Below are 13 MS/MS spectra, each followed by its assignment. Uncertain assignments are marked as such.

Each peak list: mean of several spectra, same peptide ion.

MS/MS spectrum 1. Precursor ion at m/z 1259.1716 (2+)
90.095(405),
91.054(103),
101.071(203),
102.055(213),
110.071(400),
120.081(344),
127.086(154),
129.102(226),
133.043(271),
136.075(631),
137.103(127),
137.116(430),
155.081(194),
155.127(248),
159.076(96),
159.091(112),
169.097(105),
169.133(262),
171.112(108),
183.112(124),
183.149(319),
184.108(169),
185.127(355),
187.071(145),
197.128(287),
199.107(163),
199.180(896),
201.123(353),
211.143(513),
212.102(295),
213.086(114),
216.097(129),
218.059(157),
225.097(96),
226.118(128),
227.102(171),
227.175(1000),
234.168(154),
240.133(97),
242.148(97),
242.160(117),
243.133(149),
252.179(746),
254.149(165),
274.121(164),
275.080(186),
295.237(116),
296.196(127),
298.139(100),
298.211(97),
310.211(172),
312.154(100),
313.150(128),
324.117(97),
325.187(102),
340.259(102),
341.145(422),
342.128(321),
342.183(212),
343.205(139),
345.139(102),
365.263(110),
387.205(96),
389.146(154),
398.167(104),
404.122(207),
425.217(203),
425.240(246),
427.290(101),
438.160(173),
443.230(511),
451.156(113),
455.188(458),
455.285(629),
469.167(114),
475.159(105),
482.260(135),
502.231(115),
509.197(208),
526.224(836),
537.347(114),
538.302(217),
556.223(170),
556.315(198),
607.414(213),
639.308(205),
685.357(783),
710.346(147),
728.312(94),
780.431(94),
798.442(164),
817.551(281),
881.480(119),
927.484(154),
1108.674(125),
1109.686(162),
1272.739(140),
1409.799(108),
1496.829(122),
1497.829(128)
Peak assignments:
m/z 155.13: y1 +K[Label:13C(6)15N(2)]
m/z 252.18: y2 +P
m/z 365.26: y3 +L
m/z 537.35: y5 +AT
m/z 780.43: y7 +NE
m/z 881.48: y8 +T
m/z 227.18: b2 +LL
m/z 340.26: b3 +I
m/z 455.29: b4 +D
m/z 137.12: y1-H2O
m/z 234.17: y2-H2O
m/z 199.18: a2
m/z 427.29: a4
m/z 102.06: E immonium
m/z 133.04: C(cam) immonium
Plausible peptides:
1) LLIDIC[Carbamidomethyl]GGEAGPVIDITNEATLPK[Label:13C(6)15N(2)] | fairly confident, 90%
Share of listed intensity explained: 23% | From protein: Phenylalanine--tRNA ligase beta subunit (pheT, P07395) | Residues: 379-402 | Taxon: Escherichia coli

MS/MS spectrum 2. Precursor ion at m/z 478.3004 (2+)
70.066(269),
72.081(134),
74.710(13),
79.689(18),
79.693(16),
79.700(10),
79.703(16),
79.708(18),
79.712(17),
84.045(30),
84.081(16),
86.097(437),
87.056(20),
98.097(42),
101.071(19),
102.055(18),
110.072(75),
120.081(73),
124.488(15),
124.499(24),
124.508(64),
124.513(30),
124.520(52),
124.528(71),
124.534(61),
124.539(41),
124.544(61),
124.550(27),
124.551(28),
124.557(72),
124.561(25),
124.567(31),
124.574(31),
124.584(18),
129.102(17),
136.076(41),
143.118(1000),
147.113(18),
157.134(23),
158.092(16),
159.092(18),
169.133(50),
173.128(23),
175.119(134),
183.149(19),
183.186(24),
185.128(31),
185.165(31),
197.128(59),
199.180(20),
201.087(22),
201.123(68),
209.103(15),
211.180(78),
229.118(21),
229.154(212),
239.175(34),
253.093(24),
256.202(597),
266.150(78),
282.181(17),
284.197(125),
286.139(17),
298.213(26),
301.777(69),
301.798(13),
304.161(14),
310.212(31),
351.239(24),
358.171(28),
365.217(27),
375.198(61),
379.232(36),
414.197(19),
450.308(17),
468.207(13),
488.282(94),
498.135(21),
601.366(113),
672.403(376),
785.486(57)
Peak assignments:
m/z 175.12: y1 +R
m/z 304.16: y2 +E
m/z 375.20: y3 +A
m/z 488.28: y4 +L
m/z 601.37: y5 +L
m/z 672.40: y6 +A
m/z 785.49: y7 +L
m/z 284.20: b2 +[Carbamidomethyl]-LL
m/z 158.09: y1-NH3
m/z 358.17: y3-NH3
m/z 450.31: b4-H2O
m/z 143.12: a1
m/z 256.20: a2
m/z 157.13: internal-LA-CO
m/z 185.13: internal-LA
m/z 201.09: internal-AE
m/z 298.21: internal-LAL
m/z 84.05: E-H2O immonium
m/z 86.10: L/I immonium
m/z 102.06: E immonium
Plausible peptides:
1) [Carbamidomethyl]-LLALLAER | confident, 99%
Share of listed intensity explained: 56% | From protein: Bifunctional chorismate mutase/prephenate dehydratase (pheA, P0A9J8) | Residues: 21-28 | Taxon: Escherichia coli

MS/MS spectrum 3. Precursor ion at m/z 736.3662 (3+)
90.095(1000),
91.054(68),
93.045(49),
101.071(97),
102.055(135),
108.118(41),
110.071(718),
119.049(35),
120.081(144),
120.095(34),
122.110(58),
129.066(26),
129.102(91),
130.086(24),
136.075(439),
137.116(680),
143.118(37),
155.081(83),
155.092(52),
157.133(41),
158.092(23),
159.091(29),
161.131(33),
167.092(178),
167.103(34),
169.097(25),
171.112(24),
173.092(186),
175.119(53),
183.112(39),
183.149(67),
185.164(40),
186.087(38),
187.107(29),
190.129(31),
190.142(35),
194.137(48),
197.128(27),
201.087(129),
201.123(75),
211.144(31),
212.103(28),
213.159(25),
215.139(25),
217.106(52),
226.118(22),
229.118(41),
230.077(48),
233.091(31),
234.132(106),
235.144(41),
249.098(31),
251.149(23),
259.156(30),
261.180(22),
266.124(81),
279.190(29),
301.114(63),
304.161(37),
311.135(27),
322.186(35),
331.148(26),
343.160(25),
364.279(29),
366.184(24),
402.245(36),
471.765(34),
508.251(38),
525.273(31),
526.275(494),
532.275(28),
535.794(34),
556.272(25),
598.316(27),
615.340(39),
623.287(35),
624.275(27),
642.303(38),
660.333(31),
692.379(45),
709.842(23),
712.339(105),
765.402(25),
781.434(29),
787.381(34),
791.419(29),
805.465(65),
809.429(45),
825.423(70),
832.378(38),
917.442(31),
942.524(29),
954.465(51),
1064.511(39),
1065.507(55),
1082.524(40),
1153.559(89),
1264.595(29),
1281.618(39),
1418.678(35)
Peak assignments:
m/z 175.12: y1 +R
m/z 201.12: b2 +K[Deamidated]A
m/z 532.28: b10^2
m/z 158.09: y1-NH3
m/z 343.16: y6-NH3^2
m/z 183.11: b2-H2O
m/z 781.43: b8-NH3
m/z 101.07: Q immonium
m/z 102.06: E immonium
m/z 110.07: H immonium
m/z 120.08: F immonium
Plausible peptides:
1) K[Deamidated]AAIDNAIHQAQ[Deamidated]ELAN[Deamidated]GFHR | doubtful, 20%
2) K[Deamidated]AAIDNAIHQ[Deamidated]AQELAN[Deamidated]GFHR | doubtful, 10%
3) K[Deamidated]AAIDN[Deamidated]AIHQAQELAN[Deamidated]GFHR | doubtful, 10%
4) K[Deamidated]AAIDN[Deamidated]AIHQ[Deamidated]AQELANGFHR | doubtful, 5%
5) none of these | tentative, 55%

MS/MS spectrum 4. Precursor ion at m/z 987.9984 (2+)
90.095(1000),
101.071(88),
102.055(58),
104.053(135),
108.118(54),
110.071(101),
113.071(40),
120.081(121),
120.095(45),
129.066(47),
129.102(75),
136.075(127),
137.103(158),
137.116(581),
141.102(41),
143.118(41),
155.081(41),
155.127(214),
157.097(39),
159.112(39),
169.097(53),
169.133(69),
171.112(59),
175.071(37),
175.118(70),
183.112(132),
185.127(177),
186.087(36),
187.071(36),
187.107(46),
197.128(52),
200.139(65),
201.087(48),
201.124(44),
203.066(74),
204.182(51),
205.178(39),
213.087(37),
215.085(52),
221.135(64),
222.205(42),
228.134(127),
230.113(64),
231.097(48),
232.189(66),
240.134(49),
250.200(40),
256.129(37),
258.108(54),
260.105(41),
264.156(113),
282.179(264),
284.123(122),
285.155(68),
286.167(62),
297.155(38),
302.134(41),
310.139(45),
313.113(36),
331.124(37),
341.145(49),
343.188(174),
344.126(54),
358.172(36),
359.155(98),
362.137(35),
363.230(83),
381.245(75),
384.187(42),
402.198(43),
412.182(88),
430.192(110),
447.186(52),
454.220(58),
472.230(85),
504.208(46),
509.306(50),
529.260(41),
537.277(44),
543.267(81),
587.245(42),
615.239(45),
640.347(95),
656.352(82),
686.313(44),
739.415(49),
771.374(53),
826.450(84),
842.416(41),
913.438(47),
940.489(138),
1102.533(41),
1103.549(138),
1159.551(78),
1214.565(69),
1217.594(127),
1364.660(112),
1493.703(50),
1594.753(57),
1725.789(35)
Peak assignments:
m/z 185.13: y1 +R[Label:13C(6)15N(4)]
m/z 282.18: y2 +P
m/z 509.31: y4 +QV
m/z 640.35: y5 +M
m/z 739.42: y6 +V
m/z 826.45: y7 +S
m/z 940.49: y8 +N
m/z 1103.55: y9 +Y
m/z 1217.59: y10 +N
m/z 1364.66: y11 +F
m/z 1493.70: y12 +E
m/z 1725.79: y14 +MT
m/z 250.20: b2 +K[Label:13C(6)15N(2)]L
m/z 1594.75: b13
m/z 232.19: b2-H2O
m/z 363.23: b3-H2O
m/z 222.21: a2
m/z 344.13: internal-MTE-H2O
m/z 362.14: internal-MTE
m/z 101.07: Q immonium
m/z 102.06: E immonium
m/z 104.05: M immonium
m/z 120.08: F immonium
m/z 136.08: Y immonium
Plausible peptides:
1) K[Label:13C(6)15N(2)]LMTEFNYNSVMQVPR[Label:13C(6)15N(4)] | confident, 99%
Share of listed intensity explained: 26% | From protein: Large ribosomal subunit protein uL5 (rplE, P62399) | Residues: 15-30 | Taxon: Escherichia coli

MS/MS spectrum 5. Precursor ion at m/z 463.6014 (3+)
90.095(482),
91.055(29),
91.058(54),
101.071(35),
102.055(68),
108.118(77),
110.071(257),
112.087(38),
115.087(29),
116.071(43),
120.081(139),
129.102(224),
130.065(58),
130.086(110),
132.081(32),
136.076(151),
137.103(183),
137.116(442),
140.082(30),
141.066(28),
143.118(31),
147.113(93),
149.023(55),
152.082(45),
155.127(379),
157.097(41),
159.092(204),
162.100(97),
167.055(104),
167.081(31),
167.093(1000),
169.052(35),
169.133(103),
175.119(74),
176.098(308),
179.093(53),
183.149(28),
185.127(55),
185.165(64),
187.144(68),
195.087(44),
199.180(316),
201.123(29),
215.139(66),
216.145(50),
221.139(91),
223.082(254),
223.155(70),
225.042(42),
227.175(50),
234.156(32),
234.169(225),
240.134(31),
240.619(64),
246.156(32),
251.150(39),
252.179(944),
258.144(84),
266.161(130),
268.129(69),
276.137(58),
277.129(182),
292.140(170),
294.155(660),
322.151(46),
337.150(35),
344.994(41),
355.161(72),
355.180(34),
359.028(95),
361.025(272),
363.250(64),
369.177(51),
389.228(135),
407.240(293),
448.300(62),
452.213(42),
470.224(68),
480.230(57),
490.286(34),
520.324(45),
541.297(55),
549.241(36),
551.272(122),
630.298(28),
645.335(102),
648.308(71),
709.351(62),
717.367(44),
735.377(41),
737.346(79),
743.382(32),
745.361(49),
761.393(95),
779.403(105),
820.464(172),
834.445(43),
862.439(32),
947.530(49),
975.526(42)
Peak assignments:
m/z 147.11: y1 +K
m/z 129.10: y1-H2O
m/z 130.09: y1-NH3
m/z 143.12: a1
m/z 110.07: H immonium
Plausible peptides:
1) [Carbamidomethyl]-LLVH[Carbamidomethyl]PSTSPVPK | tentative, 60%
2) none of these | tentative, 40%

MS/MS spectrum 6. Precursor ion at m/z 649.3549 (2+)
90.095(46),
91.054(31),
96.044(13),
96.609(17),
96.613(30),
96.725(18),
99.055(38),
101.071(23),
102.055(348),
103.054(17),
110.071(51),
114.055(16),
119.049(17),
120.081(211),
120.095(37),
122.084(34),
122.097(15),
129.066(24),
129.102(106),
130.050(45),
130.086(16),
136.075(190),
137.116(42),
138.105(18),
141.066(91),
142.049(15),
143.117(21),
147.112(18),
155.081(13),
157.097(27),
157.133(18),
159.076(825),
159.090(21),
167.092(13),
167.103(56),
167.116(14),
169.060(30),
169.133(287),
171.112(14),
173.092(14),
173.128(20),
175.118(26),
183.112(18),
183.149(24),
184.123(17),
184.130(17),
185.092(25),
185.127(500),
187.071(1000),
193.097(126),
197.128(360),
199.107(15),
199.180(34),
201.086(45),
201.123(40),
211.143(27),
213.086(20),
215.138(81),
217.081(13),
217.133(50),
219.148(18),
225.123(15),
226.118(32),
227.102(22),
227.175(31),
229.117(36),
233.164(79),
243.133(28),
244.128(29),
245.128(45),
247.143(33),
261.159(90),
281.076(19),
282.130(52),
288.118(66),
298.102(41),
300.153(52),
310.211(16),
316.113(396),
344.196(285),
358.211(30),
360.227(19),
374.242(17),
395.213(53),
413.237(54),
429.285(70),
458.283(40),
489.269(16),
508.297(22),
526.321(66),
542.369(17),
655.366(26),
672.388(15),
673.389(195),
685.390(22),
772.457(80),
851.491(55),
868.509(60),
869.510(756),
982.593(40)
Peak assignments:
m/z 185.13: y1 +R[Label:13C(6)15N(4)]
m/z 300.15: y2 +D
m/z 413.24: y3 +L
m/z 526.32: y4 +L
m/z 673.39: y5 +F
m/z 772.46: y6 +V
m/z 869.51: y7 +P
m/z 982.59: y8 +I
m/z 187.07: b2 +DA
m/z 316.11: b3 +E
m/z 167.12: y1-H2O
m/z 851.49: y7-H2O
m/z 169.06: b2-H2O
m/z 298.10: b3-H2O
m/z 159.08: a2
m/z 288.12: a3
m/z 169.13: internal-PV-CO
m/z 173.09: internal-AE-CO
m/z 183.15: internal-IP-CO
m/z 197.13: internal-PV
m/z 199.18: internal-LL-CO
m/z 201.09: internal-AE
m/z 201.12: internal-LD-CO
m/z 211.14: internal-IP
m/z 215.14: internal-EI-CO
m/z 219.15: internal-VF-CO
m/z 225.12: internal-EI-H2O
m/z 227.18: internal-LL
m/z 229.12: internal-LD
m/z 233.16: internal-FL-CO
m/z 243.13: internal-EI
m/z 247.14: internal-VF
m/z 261.16: internal-FL
m/z 310.21: internal-IPV
m/z 344.20: internal-PVF
m/z 360.23: internal-VFL
m/z 374.24: internal-FLL
m/z 489.27: internal-FLLD
m/z 685.39: internal-PVFLLD
m/z 102.06: E immonium
m/z 120.08: F immonium
Plausible peptides:
1) DAEIPVFLLDR[Label:13C(6)15N(4)] | confident, 99%
Share of listed intensity explained: 76% | From protein: Galactofuranose-binding protein YtfQ (ytfQ, P39325) | Residues: 102-112 | Taxon: Escherichia coli

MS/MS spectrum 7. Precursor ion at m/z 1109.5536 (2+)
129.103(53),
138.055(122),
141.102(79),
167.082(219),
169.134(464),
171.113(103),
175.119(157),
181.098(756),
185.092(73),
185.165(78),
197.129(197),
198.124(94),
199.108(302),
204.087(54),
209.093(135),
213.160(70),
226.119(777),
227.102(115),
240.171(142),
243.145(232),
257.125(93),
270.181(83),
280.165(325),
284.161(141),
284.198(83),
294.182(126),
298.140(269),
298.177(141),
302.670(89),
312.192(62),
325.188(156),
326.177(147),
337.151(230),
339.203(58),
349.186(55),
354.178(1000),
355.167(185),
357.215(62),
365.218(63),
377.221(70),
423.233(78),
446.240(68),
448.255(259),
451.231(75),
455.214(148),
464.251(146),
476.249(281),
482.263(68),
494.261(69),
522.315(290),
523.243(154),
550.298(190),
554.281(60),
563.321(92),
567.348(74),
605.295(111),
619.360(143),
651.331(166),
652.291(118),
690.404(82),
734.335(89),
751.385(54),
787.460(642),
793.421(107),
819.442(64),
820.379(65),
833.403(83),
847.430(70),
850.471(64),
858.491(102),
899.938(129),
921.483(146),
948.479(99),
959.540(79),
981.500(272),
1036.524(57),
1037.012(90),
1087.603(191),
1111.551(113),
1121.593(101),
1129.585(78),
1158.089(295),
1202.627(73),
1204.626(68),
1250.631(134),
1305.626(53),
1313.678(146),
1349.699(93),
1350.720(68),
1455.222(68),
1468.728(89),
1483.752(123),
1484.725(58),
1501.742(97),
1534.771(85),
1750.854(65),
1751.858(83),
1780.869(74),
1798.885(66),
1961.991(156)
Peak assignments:
m/z 175.12: y1 +R
m/z 522.32: y4 +PHI
m/z 690.40: y6 +PA
m/z 787.46: y7 +P
m/z 858.49: y8 +A
m/z 959.54: y9 +T
m/z 1087.60: y10 +Q
m/z 1202.63: y11 +D
m/z 1468.73: y13 +HE
m/z 1961.99: y18
m/z 981.50: y18^2
m/z 257.13: b2 +QQ
m/z 354.18: b3 +P
m/z 1036.52: y19-H2O^2
m/z 1037.01: y19-NH3^2
m/z 337.15: b3-NH3
m/z 365.22: internal-PGPI
m/z 494.26: internal-PGPIE
Plausible peptides:
1) QQPGPIEHEDQTAPPAPHIR | confident, 99%
Share of listed intensity explained: 25% | From protein: Penicillin-binding protein activator LpoB (lpoB, P0AB38) | Residues: 57-76 | Taxon: Escherichia coli

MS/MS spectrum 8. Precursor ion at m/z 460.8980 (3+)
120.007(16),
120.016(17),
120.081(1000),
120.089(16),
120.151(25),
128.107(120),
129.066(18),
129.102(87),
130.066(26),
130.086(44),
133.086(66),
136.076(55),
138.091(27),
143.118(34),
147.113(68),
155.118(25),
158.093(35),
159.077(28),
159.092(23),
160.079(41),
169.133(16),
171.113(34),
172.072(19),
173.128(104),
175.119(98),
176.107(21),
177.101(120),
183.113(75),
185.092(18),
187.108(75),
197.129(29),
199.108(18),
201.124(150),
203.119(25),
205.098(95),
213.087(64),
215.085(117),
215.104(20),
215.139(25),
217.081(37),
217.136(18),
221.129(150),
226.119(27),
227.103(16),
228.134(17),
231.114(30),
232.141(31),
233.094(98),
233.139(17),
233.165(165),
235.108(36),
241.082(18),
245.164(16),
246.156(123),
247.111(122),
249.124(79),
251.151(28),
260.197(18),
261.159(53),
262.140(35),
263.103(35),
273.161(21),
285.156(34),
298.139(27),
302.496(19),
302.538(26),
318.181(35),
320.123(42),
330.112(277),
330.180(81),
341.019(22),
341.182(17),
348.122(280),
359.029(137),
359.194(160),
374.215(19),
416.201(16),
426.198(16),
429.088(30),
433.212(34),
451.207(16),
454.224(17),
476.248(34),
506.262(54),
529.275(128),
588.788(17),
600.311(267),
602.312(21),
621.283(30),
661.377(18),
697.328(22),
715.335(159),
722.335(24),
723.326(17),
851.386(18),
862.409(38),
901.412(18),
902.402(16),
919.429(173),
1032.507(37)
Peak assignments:
m/z 147.11: y1 +K
m/z 262.14: y2 +D
m/z 359.19: y3 +P
m/z 506.26: y4 +F
m/z 621.28: y5 +D
m/z 722.34: y6 +T
m/z 129.07: b2 +AG
m/z 228.13: b3 +V
m/z 129.10: y1-H2O
m/z 130.09: y1-NH3
m/z 341.18: y3-H2O
m/z 426.20: y7-H2O^2
m/z 285.16: internal-NGL
m/z 318.18: internal-GLF
m/z 120.08: F immonium
Plausible peptides:
1) AGVNGLFTDFPDK | confident, 99%
Share of listed intensity explained: 25% | From protein: Glycerophosphodiester phosphodiesterase, periplasmic (glpQ, P09394) | Residues: 338-350 | Taxon: Escherichia coli

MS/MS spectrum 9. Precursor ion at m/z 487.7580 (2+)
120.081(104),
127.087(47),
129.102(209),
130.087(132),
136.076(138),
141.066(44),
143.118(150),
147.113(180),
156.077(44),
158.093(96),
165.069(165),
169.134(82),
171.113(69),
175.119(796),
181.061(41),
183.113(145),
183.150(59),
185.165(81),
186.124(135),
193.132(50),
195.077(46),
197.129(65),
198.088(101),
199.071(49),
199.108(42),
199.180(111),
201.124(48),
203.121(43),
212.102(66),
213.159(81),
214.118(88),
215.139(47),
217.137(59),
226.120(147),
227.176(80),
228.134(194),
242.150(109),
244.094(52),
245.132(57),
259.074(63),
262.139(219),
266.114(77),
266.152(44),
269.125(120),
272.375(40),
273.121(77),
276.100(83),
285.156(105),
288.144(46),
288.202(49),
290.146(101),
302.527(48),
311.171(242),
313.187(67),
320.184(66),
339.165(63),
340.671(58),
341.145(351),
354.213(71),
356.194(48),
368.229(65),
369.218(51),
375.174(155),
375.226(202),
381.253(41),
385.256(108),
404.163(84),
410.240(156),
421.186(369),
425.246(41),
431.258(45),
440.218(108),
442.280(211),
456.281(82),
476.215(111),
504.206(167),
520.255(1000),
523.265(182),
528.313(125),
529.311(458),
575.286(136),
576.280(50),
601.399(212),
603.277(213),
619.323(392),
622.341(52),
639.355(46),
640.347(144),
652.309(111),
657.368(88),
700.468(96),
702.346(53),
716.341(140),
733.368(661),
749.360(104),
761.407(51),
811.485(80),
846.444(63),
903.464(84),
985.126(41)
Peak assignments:
m/z 175.12: y1 +R
m/z 290.15: y2 +D
m/z 421.19: y3 +M
m/z 520.26: y4 +V
m/z 619.32: y5 +V
m/z 733.37: y6 +N
m/z 846.44: y7 +L
m/z 903.46: y8 +G
m/z 242.15: b3 +AGL
m/z 356.19: b4 +N
m/z 158.09: y1-NH3
m/z 273.12: y2-NH3
m/z 404.16: y3-NH3
m/z 716.34: y6-NH3
m/z 339.17: b4-NH3
m/z 285.16: internal-GLN
m/z 313.19: internal-NVV
Plausible peptides:
1) AGLNVVMDR | confident, 99%
Share of listed intensity explained: 33% | From protein: Uncharacterized protein YccU (yccU, P75874) | Residues: 116-124 | Taxon: Escherichia coli

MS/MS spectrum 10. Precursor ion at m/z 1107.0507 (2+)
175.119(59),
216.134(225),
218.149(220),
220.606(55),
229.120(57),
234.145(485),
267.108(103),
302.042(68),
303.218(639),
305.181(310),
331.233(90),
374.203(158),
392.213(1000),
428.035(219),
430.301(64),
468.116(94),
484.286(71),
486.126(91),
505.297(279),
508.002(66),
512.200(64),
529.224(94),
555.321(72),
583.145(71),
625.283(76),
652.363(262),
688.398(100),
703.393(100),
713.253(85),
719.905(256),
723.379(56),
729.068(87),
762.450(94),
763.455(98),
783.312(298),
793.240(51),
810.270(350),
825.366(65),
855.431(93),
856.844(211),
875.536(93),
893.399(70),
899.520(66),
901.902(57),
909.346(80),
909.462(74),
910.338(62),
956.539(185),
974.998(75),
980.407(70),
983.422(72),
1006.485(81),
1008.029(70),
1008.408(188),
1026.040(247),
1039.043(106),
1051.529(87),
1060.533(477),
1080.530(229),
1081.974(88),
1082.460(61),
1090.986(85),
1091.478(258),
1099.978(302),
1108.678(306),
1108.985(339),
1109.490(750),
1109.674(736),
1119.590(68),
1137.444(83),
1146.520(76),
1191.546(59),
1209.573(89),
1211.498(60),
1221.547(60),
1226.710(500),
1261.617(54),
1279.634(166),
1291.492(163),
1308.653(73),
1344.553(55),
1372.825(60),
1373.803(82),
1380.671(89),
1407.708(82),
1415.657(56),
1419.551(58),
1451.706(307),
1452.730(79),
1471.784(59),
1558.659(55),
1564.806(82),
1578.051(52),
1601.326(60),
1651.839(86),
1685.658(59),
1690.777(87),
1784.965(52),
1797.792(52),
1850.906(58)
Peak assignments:
m/z 218.15: y2 +AK
m/z 331.23: y3 +I
m/z 430.30: y4 +V
m/z 703.39: y7 +SAD
m/z 899.52: y9 +PV
m/z 956.54: y10 +G
m/z 1119.59: y11 +Y
m/z 1279.63: y12 +C[Carbamidomethyl]
m/z 1380.67: y13 +T
m/z 1451.71: y14 +A
m/z 1564.81: y15 +L
m/z 1651.84: y16 +S
m/z 1850.91: y19 +AGA
m/z 1261.62: y12-H2O
m/z 1452.73: y14 M+1
Plausible peptides:
1) M[Oxidation]SKAGASLATC[Carbamidomethyl]YGPVSADVIAK | fairly confident, 90%
Share of listed intensity explained: 11% | From protein: 3-deoxy-D-manno-octulosonate 8-phosphate phosphatase KdsC (kdsC, P0ABZ4) | Residues: 1-22 | Taxon: Escherichia coli

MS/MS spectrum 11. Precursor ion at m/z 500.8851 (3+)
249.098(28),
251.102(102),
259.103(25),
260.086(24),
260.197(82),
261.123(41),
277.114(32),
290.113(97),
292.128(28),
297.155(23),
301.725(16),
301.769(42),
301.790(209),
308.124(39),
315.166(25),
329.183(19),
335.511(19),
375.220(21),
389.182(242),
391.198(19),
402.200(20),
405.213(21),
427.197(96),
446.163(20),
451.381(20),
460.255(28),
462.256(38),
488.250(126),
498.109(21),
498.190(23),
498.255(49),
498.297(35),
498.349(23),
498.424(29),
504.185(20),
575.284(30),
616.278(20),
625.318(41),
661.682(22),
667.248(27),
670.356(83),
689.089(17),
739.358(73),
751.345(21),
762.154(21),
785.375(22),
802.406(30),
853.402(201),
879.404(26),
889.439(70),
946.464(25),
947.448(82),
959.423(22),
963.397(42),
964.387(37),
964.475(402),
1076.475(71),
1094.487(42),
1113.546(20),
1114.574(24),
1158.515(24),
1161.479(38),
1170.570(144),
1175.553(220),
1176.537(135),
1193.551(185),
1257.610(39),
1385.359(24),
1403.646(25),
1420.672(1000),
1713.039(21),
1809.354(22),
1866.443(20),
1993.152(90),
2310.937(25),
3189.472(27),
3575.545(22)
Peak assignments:
m/z 260.20: y2 +LK
m/z 375.22: y3 +D
m/z 462.26: y4 +S
m/z 625.32: y5 +Y
m/z 739.36: y6 +N
m/z 853.40: y7 +N
m/z 427.20: y7^2
m/z 1113.55: y9 +FL
m/z 1170.57: y10 +G
m/z 290.11: b3-H3PO4
Plausible peptides:
1) YS[Phospho]GFLNNYSDLK | fairly confident, 95%
2) Y[Phospho]SGFLNNYSDLK | doubtful, 5%
Share of listed intensity explained: 16% | From protein: Uncharacterized lipoprotein YdcL (ydcL, P64451) | Residues: 31-42 | Taxon: Escherichia coli

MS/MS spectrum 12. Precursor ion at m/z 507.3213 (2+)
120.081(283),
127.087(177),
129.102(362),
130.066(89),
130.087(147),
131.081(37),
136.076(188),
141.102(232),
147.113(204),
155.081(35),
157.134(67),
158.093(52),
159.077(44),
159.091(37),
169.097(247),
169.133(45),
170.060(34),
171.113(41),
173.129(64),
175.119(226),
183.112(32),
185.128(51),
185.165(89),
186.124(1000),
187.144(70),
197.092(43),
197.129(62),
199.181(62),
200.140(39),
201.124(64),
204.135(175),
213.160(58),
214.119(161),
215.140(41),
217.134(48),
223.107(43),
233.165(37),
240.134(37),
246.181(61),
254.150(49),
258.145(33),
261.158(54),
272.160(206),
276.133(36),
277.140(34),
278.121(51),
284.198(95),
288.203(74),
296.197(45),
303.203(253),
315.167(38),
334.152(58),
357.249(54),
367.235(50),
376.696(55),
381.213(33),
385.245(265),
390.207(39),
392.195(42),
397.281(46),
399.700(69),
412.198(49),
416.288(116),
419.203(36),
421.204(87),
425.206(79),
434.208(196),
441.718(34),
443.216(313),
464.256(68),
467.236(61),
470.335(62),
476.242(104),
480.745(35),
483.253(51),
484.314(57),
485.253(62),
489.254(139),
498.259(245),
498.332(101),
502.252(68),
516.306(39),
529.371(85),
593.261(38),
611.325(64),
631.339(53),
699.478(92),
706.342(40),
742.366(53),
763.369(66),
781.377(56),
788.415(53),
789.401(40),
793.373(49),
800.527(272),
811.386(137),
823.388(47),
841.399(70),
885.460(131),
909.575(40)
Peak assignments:
m/z 147.11: y1 +K
m/z 204.14: y2 +G
m/z 303.20: y3 +V
m/z 416.29: y4 +I
m/z 529.37: y5 +L
m/z 699.48: y7 +GI
m/z 800.53: y8 +T
m/z 214.12: b2 +NV
m/z 315.17: b3 +T
m/z 129.10: y1-H2O
m/z 130.09: y1-NH3
m/z 197.09: b2-NH3
m/z 186.12: a2
m/z 240.13: internal-VTG-H2O
m/z 254.15: internal-TGI-H2O
m/z 258.15: internal-VTG
m/z 272.16: internal-TGI
m/z 284.20: internal-GIL
m/z 385.25: internal-TGIL
m/z 397.28: internal-GILI
Plausible peptides:
1) NVTGILIVGK | confident, 99%
Share of listed intensity explained: 37% | From protein: HTH-type transcriptional regulator EbgR (ebgR, P06846) | Residues: 114-123 | Taxon: Escherichia coli

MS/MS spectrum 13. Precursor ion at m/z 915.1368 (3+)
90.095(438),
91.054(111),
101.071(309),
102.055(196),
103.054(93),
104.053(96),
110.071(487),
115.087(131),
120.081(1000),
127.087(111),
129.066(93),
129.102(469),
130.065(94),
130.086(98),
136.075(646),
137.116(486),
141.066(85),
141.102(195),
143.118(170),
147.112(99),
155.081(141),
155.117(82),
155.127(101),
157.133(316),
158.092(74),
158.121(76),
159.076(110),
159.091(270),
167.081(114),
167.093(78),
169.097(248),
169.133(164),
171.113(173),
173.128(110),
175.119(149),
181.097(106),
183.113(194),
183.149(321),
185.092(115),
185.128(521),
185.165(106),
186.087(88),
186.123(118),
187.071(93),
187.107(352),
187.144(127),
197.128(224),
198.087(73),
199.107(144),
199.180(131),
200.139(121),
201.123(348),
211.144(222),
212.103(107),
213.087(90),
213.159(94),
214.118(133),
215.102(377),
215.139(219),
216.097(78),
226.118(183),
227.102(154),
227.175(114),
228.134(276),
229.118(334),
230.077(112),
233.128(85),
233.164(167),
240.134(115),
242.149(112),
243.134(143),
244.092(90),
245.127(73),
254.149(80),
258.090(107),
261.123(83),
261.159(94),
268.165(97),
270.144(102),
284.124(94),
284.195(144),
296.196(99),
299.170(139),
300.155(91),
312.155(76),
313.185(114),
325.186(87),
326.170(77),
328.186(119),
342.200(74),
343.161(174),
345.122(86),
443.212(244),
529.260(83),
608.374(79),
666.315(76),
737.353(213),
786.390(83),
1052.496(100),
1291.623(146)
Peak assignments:
m/z 313.19: y2 +QR[Label:13C(6)15N(4)]
m/z 529.26: y4 +SE
m/z 666.32: y5 +H
m/z 737.35: y6 +A
m/z 1052.50: y9 +SLD
m/z 1291.62: y12 +PAA
m/z 185.13: b2 +AL
m/z 157.13: a2
m/z 101.07: Q immonium
m/z 102.06: E immonium
m/z 110.07: H immonium
Plausible peptides:
1) ALLNPC[Carbamidomethyl]SLLLLDEPAASLDAHSEQR[Label:13C(6)15N(4)] | fairly confident, 90%
Share of listed intensity explained: 15% | From protein: Glutathione/L-cysteine transport system ATP-binding/permease protein CydD (cydD, P29018) | Residues: 499-523 | Taxon: Escherichia coli

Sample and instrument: The analysed material came from Escherichia coli. The peptide ions were fragmented by HCD.